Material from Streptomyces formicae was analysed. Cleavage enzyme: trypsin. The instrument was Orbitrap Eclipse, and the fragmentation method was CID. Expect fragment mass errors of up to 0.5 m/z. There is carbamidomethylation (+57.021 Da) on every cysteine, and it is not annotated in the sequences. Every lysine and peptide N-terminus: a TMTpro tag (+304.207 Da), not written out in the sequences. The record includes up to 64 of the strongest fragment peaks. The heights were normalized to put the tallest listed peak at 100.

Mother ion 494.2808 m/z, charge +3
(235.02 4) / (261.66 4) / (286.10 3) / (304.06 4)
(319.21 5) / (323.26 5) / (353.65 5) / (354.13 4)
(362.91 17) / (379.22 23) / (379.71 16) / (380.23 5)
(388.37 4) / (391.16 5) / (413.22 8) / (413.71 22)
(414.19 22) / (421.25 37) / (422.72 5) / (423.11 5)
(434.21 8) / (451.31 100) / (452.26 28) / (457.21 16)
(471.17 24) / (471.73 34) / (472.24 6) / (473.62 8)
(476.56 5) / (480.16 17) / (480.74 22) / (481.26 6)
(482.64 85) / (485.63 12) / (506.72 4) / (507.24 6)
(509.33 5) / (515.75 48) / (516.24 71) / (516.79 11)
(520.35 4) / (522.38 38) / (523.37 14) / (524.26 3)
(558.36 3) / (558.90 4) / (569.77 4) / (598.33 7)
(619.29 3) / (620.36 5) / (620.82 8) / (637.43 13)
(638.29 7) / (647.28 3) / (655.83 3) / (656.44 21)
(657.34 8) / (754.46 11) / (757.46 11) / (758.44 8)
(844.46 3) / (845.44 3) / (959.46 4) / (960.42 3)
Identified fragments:
mz,ion
451.31,y1 +K
522.38,y2 +A
637.43,y3 +D
319.21,y3++
362.91,y4++ +S
413.22,y5++ +T
509.33,b2 +GF
656.44,b3 +F
757.46,b4 +T
379.22,b4++
844.46,b5 +S
422.72,b5++
959.46,b6 +D
480.74,b6++
516.24,b7++ +A
620.36,y3-NH3
471.17,b6-H2O++
452.26,y1 iso1
523.37,y2 iso1
638.29,y3 iso1
657.34,b3 iso1
Interpretation: GFFTSDAK [very strong]
Modifications: only the fixed ones; Calculated mass: 1479.8219 Da; Error: -0.9 ppm; Explained intensity: 47%; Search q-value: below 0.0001; From protein: Cytochrome (KY5_7053c, A0A291QK38); Protein positions: 749-756; Residues whose order the peaks leave open: G1-F2